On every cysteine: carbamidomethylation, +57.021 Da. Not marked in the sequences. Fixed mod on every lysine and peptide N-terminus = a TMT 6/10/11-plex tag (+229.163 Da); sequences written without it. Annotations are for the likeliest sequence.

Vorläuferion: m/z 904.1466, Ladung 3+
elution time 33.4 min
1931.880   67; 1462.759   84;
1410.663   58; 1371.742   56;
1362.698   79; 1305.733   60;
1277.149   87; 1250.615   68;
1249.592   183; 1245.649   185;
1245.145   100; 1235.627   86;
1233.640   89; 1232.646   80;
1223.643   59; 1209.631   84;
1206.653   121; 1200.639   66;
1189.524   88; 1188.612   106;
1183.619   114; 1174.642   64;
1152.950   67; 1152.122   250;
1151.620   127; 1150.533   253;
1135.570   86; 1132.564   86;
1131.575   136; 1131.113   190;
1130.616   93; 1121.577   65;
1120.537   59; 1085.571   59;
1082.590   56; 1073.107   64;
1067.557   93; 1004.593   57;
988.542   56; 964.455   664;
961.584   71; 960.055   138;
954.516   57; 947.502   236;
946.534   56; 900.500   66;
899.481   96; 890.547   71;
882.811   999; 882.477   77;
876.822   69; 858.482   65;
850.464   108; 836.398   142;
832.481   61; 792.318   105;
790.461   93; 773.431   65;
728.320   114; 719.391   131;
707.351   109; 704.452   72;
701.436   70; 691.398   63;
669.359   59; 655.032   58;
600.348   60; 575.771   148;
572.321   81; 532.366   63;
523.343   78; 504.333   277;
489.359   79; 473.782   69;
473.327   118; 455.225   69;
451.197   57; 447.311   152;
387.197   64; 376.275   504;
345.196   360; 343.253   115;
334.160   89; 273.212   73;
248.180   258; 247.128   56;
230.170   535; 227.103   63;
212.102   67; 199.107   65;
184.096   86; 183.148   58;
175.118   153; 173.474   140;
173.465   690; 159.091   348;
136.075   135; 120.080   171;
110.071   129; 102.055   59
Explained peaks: 882.811 -> prec-CH4SO^3, 230.170 -> whole tag, 345.196 -> b1, 1152.122 -> y19-CH4SO^2 13C, 947.502 -> b7, 1131.113 -> b17^2 13C, 120.080 -> imm. F, 175.118 -> y1, 960.055 -> b14^2, 719.391 -> b5, 1151.620 -> y19-CH4SO^2, 728.320 -> y6-CH4SO, 1183.619 -> y19^2, 792.318 -> y6, 1130.616 -> b17^2, 1135.570 -> b9, 572.321 -> b4, 1073.107 -> b16^2, 387.197 -> y3-CH4SO, 691.398 -> a5, 832.481 -> b6, 102.055 -> imm. E, 1085.571 -> y7-CH4SO, 451.197 -> y3
Potential peptides: {"N[Deamidated]GGLFIDMGVLTLKPEDM[Oxidation]ER": "very high"}
Calculated monoisotopic mass: 2709.4123 Da
Error: +2.1 ppm
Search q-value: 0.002
Protein match: Uracil catabolism protein (CTHT_0027580, G0S764)
Observed mass: 2709.418 Da
Stretches of unproven order: G2-L4, M8-G9, V10-K14, P15-E16, M18-E19

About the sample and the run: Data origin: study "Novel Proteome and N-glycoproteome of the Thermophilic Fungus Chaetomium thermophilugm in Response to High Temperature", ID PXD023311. organism=Thermochaetoides thermophila. Sample details: strain: CGMCC 3.17990; material: mycelium; medium: CCM medium; time: 3 days growth; temperature: 30, 50 and 55 °C mixed in one TMT set; fraction: 2. The sample was digested using trypsin. Acquisition: HCD on Q Exactive Plus.